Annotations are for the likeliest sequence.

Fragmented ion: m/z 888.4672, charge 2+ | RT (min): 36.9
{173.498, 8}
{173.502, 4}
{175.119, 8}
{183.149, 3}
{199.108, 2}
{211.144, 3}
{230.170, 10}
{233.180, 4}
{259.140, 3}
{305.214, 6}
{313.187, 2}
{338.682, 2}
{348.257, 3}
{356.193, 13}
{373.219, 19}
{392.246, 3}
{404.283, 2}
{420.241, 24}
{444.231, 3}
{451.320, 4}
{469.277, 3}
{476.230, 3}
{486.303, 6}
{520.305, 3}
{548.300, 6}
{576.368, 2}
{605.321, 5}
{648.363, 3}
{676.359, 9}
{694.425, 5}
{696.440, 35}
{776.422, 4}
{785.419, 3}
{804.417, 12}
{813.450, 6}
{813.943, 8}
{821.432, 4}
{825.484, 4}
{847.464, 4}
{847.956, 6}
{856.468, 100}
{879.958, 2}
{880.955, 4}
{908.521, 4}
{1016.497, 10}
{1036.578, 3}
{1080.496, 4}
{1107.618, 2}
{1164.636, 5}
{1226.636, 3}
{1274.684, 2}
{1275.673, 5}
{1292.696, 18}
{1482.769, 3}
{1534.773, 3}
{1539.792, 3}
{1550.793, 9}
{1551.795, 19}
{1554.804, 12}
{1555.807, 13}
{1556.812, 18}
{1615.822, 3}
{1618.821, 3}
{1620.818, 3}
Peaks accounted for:
175.119	y(1) +R
373.219	y(3) +PT
486.303	y(4) +L
696.440	y(6) +PL
825.484	y(7) +E
420.241	b(1) +[+304.2071]-D
548.300	b(2) +Q
605.321	b(3) +G
676.359	b(4) +A
804.417	b(5) +Q
1080.496	b(7) +M[+15.9949]E
259.140	y(2)-NH3
356.193	y(3)-NH3
469.277	y(4)-NH3
908.521	y(8)-CH4SO
1036.578	y(9)-CH4SO
1107.618	y(10)-CH4SO
1164.636	y(11)-CH4SO
1292.696	y(12)-CH4SO
1016.497	b(7)-CH4SO
1226.636	b(9)-CH4SO
1482.769	b(11)-H2O
392.246	a(1)
520.305	a(2)
648.363	a(4)
776.422	a(5)
856.468	parent-CH4SO++
879.958	parent-NH3++
305.214	whole tag
Peptide call: [+304.2071]-DQGAQM[+15.9949]EPLLPTR
Match probability: 0.99
Lower-ranked matches: none close
Modifications: a TMTpro tag on the N-terminus and oxidation on M6
Calculated mass: 1774.9208 Da
Mass error: -0.5 ppm
Matched intensity: 63%
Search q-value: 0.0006
Species: Rattus norvegicus
Precursor neutral mass: 1774.920 Da

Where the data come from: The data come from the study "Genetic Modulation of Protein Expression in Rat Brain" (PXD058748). Organism(s): Rattus norvegicus. Recorded for this sample: material: whole brain. Proteins were proteolysed with trypsin. Tandem mass spectra were obtained on Orbitrap Fusion by means of HCD fragmentation.